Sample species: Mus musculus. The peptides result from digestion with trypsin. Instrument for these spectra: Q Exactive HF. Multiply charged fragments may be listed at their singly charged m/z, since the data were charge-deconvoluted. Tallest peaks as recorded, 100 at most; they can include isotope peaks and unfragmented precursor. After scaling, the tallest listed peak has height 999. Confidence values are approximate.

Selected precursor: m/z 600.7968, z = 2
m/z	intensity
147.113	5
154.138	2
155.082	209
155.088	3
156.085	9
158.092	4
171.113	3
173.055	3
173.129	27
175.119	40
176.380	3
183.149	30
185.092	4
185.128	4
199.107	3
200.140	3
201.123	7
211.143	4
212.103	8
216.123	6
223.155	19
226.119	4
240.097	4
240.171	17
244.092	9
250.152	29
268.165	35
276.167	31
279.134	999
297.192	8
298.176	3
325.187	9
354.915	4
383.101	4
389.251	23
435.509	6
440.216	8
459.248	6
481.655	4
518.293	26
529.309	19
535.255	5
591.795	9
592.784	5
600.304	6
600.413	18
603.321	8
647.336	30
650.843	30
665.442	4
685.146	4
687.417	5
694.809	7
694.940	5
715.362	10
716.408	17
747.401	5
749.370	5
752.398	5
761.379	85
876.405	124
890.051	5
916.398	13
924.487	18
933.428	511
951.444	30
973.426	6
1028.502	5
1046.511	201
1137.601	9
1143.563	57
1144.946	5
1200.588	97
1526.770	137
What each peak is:
175.119 → y1
276.167 → y2
389.251 → y3
518.293 → y4
647.336 → y5
761.379 → y6
876.405 → y7
933.428 → y8
1046.511 → y9
1143.563 → y10
155.082 → b2
268.165 → b3
325.187 → b4
440.216 → b5
158.092 → y1-NH3
916.398 → y8-NH3
1028.502 → y9-H2O
250.152 → b3-H2O
240.171 → a3
297.192 → a4
591.795 → p-H2O++
1200.588 → p
171.113 → int. LG
173.055 → int. GD
183.149 → int. PL-CO
211.143 → int. PL
244.092 → int. NE
156.085 → b2 M+1
Sequence: GPLGDNEELTR, probability 99%
Mods: none; Molecular formula: C49H81N15O20; Matched intensity: 52%; Backbone bonds with an ion: 10 of 10; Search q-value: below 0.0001; Source protein: Cytidine and dCMP deaminase domain-containing protein 1 (Cdadc1, Q8BMD5); Protein positions: 68-78; Taxon: Mus musculus; Precursor neutral mass: 1199.579 Da; Order taken from the database: none